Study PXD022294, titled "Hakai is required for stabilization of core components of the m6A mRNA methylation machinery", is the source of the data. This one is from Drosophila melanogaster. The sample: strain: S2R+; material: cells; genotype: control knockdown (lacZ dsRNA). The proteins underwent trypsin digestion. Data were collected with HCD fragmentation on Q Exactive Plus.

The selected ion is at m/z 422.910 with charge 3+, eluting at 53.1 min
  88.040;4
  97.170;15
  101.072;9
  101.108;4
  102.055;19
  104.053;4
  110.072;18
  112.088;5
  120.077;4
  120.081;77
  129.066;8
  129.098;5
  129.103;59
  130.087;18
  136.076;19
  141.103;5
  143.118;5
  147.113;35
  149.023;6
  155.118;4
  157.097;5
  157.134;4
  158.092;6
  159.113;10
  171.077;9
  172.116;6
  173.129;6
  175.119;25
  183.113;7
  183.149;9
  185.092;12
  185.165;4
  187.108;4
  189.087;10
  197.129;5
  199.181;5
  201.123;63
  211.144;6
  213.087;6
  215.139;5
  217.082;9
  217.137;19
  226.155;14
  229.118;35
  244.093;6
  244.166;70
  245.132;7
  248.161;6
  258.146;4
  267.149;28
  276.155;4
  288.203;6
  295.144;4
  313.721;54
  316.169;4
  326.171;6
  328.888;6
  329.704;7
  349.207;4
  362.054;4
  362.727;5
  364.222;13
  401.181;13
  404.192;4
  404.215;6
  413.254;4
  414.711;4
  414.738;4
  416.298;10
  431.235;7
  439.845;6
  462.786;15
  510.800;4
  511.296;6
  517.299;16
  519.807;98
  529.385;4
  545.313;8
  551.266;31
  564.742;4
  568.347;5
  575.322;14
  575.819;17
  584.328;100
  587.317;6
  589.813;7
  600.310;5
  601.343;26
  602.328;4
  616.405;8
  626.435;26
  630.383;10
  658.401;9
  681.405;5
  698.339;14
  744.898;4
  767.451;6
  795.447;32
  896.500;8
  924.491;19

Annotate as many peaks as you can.
| m/z | ion |
|---|---|
| 147.113 | y1 |
| 244.166 | y2 |
| 568.347 | y6 |
| 362.727 | y7^2+ |
| 462.786 | y9^2+ |
| 519.807 | y10^2+ |
| 584.328 | y11^2+ |
| 229.118 | b2 |
| 129.103 | y1-H2O |
| 130.087 | y1-NH3 |
| 226.155 | y2-H2O |
| 510.800 | y10-H2O^2+ |
| 511.296 | y10-NH3^2+ |
| 575.322 | y11-H2O^2+ |
| 575.819 | y11-NH3^2+ |
| 201.123 | a2 |
| 101.108 | imm K |
| 102.055 | imm E |
| 112.088 | imm R-NH3 |

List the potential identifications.
VENSIRPVGAPK
Conf.: confident

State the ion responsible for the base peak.
Identity of m/z 584.328: y11^2+ - the last 11 residues (ENSIRPVGAPK), charge 2+.